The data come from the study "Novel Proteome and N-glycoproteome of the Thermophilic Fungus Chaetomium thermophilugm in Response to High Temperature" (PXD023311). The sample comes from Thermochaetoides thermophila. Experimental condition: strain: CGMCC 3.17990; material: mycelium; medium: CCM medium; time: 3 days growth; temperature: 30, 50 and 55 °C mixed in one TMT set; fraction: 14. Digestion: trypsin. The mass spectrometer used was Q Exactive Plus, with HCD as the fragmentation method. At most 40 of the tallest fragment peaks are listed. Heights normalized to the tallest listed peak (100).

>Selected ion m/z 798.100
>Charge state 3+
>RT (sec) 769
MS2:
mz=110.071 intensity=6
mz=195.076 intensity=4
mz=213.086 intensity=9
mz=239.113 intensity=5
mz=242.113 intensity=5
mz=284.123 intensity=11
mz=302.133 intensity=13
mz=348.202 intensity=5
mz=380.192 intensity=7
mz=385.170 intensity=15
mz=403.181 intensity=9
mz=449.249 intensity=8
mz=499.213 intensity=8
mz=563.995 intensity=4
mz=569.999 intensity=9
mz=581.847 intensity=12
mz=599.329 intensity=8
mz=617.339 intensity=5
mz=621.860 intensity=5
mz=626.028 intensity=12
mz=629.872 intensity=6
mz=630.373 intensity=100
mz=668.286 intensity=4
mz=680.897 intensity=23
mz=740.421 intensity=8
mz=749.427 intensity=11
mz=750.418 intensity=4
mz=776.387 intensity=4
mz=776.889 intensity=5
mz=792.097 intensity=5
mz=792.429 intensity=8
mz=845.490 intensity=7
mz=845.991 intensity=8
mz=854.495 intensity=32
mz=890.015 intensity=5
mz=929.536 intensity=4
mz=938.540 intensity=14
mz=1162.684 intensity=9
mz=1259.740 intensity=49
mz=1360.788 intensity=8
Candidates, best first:
- [+42.0106]-TSATNPAPLHTPPGPNAPRPK[+229.1629] (90%)
PTMs: acetylation on the N-terminus and a TMT 6/10/11-plex tag on K21
Chemical formula: C103[13C]4H171N30[15N]O31
Bonds covered: 10 of 20
Protein: Glc8 protein (CTHT_0050510, G0SD23)
Location: 2-22
Organism: Chaetomium thermophilum
Peak annotations: 110.071 [immonium H] | 213.086 [b2-H2O] | 239.113 [HT internal] | 284.123 [b3-H2O] | 302.133 [b3] | 348.202 [PLH internal] | 380.192 [NPAP internal] | 385.170 [b4-H2O] | 403.181 [b4] | 449.249 [PLHT internal] | 499.213 [b5-H2O] | 581.847 [y9++] | 617.339 [PAPLHT internal] | 621.860 [y10-NH3++] | 630.373 [y10++] | 668.286 [b7-NH3] | 680.897 [y11++] | 740.421 [y12-H2O++] | 749.427 [y12++] | 750.418 [y20+++] | 792.097 [prec-H2O+++] | 792.429 [prec-NH3+++] | 845.490 [y14-H2O++] | 845.991 [y14-H2O++ isotope] | 854.495 [y14++] | 890.015 [y15++] | 929.536 [y16-H2O++] | 938.540 [y16++] | 1162.684 [y9] | 1259.740 [y10] | 1360.788 [y11]